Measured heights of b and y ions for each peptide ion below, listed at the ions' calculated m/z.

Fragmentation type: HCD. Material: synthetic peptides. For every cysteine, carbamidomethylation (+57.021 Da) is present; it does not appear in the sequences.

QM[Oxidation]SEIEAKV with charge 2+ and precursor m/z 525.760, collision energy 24
118.09 = 17 "y1"
246.18 = 51 "y2"
276.10 = 22 "b2"
317.22 = 82 "y3"
446.26 = 95 "y4"
467.22 = 23 "b8(2+)"
559.34 = 62 "y5"
605.26 = 5 "b5"
688.39 = 17 "y6"
734.30 = 21 "b6"
775.42 = 100 "y7"
805.34 = 26 "b7"
922.46 = 8 "y8"

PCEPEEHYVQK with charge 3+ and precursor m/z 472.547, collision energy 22
147.11 = 46 "y1"
258.09 = 34 "b2"
275.17 = 10 "y2"
337.68 = 27 "y5(2+)"
374.24 = 21 "y3"
387.13 = 44 "b3"
402.21 = 89 "y6(2+)"
440.17 = 65 "b7(2+)"
515.25 = 77 "y8(2+)"
521.70 = 47 "b8(2+)"
537.30 = 35 "y4"
579.77 = 38 "y9(2+)"
613.23 = 46 "b5"
635.26 = 75 "b10(2+)"
659.79 = 100 "y10(2+)"
674.36 = 16 "y5"
742.27 = 20 "b6"
1029.50 = 13 "y8"

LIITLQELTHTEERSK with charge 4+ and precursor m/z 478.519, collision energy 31
147.11 = 25 "y1"
227.18 = 91 "b2"
340.26 = 10 "b3"
375.19 = 4 "y6(2+)"
390.25 = 7 "y3"
441.31 = 20 "b4"
443.72 = 20 "y7(2+)"
490.92 = 7 "y12(3+)"
494.25 = 27 "y8(2+)"
519.29 = 9 "y4"
524.61 = 6 "y13(3+)"
550.79 = 33 "y9(2+)"
562.30 = 17 "y14(3+)"
615.31 = 85 "y10(2+)"
648.33 = 15 "y5"
679.34 = 74 "y11(2+)"
735.88 = 100 "y12(2+)"
749.38 = 21 "y6"
786.40 = 89 "y13(2+)"
886.44 = 16 "y7"
987.49 = 6 "y8"

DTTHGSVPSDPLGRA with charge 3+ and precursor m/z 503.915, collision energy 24
217.08 = 2 "b2"
257.16 = 98 "y5(2+)"
300.12 = 38 "b6(2+)"
303.18 = 14 "y3"
314.67 = 12 "y6(2+)"
349.66 = 3 "b7(2+)"
398.19 = 12 "b8(2+)"
406.72 = 86 "y8(2+)"
416.26 = 16 "y4"
441.70 = 4 "b9(2+)"
455.19 = 3 "b4"
456.25 = 1 "y9(2+)"
499.21 = 6 "b10(2+)"
512.21 = 3 "b5"
513.31 = 100 "y5"
547.74 = 4 "b11(2+)"
596.81 = 1 "y12(2+)"
599.24 = 12 "b6"
628.34 = 15 "y6"
647.33 = 2 "y13(2+)"
698.31 = 81 "b7"
715.37 = 15 "y7"
812.43 = 10 "y8"
882.40 = 5 "b9"
997.42 = 23 "b10"

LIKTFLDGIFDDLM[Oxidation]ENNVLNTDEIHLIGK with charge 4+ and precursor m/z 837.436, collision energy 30
147.11 = 26 "y1"
204.13 = 81 "y2"
227.18 = 100 "b2"
317.22 = 37 "y3"
430.30 = 24 "y4"
501.31 = 9 "b9(2+)"
567.36 = 44 "y5"
570.30 = 13 "y15(3+)"
570.31 = 13 "y10(2+)"
619.31 = 16 "y16(3+)"
626.85 = 65 "y11(2+)"
657.01 = 8 "y17(3+)"
676.38 = 29 "y12(2+)"
689.87 = 28 "b12(2+)"
716.47 = 14 "b6"
733.40 = 19 "y13(2+)"
790.43 = 33 "y14(2+)"
854.95 = 40 "y15(2+)"
924.51 = 30 "y8"
928.46 = 83 "y16(2+)"
1001.60 = 39 "b9"
1025.56 = 25 "y9"
1048.54 = 27 "b27(3+)"
1100.03 = 16 "y19(2+)"
1139.61 = 53 "y10"
1148.67 = 13 "b10"
1252.69 = 59 "y11"
1378.73 = 37 "b12"

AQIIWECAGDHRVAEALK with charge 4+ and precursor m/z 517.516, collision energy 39
147.11 = 70 "y1"
200.10 = 100 "b2"
260.20 = 26 "y2"
313.19 = 32 "b3"
331.23 = 16 "y3"
426.27 = 5 "b4"
462.27 = 51 "y8(2+)"
519.79 = 4 "y9(2+)"
531.31 = 10 "y5"
548.30 = 12 "y10(2+)"
583.82 = 24 "y11(2+)"
663.83 = 31 "y12(2+)"
719.34 = 13 "b12(2+)"
728.35 = 24 "y13(2+)"
821.39 = 21 "y14(2+)"
923.54 = 25 "y8"
1095.59 = 7 "y10"
1326.66 = 5 "y12"

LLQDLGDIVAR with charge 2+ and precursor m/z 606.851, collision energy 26
175.12 = 51 "y1"
227.18 = 86 "b2"
345.22 = 15 "y3"
355.23 = 24 "b3"
458.31 = 16 "y4"
470.26 = 35 "b4"
493.77 = 79 "y9(2+)"
550.31 = 27 "y10(2+)"
583.34 = 16 "b5"
630.36 = 100 "y6"
743.44 = 30 "y7"
858.47 = 74 "y8"
986.53 = 86 "y9"